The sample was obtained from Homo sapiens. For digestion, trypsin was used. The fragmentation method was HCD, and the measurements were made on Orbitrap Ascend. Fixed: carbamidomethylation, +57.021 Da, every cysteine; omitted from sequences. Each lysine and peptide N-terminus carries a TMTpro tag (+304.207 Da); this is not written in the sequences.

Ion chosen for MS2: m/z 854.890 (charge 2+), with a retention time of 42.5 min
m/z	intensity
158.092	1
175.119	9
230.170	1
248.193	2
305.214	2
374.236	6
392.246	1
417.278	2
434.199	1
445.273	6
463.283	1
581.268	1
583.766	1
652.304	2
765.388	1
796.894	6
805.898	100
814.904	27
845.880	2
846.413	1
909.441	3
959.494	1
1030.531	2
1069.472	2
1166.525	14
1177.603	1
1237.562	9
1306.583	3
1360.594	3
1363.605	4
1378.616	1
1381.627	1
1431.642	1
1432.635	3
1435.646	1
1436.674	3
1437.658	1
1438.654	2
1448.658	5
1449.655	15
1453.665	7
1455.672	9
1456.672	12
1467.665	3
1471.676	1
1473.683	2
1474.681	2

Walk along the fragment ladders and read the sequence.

In neutral form, the 2+ precursor at m/z 854.890 has a mass of 1707.765 Da.

Reading the y ions from the C-terminus, with water plus a proton (19.018) as the start:
y1 175.119: +156.101 = R
y? 434.199: +259.080 = a gap, perhaps C(+57.02) + V, or M + Q
y? 581.268: +147.069 = F
y? 652.304: +71.036 = A
y? 765.388: +113.084 = L/I
y? 909.441: +144.053 = a gap, perhaps G + S
y? 1069.472: +160.031 = C(+57.02)
y? 1166.525: +97.053 = P
y? 1237.562: +71.037 = A
The whole peptide (MH+) lies 471.21 above the last y ion, matching S(+79.97) with the terminal +304.21

What the steps support is S(+79.97)APC(144.053 Da)LAF(259.080 Da)R; they leave the rest open. Each L may be isoleucine.

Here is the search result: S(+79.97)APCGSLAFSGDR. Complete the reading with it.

GS accounts for the 144.053 gap (calc. 144.053).
SGD accounts for the 259.080 gap (calc. 259.080).
Whole peptide: calculated 1707.761 Da, measured 1707.765.

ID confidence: 0.99
Explained peaks:
158.092 → y(1)-NH3
175.119 → y(1)
305.214 → tag ion
434.199 → y(4)
445.273 → b(2)-H3PO4
581.268 → y(5)
583.766 → y(11)++
652.304 → y(6)
765.388 → y(7)
805.898 → precursor-H3PO4++
845.880 → precursor-H2O++
846.413 → b(6)-H3PO4
909.441 → y(9)
959.494 → b(7)-H3PO4
1030.531 → b(8)-H3PO4
1069.472 → y(10)
1166.525 → y(11)
1177.603 → b(9)-H3PO4
1237.562 → y(12)
1436.674 → b(12)-H3PO4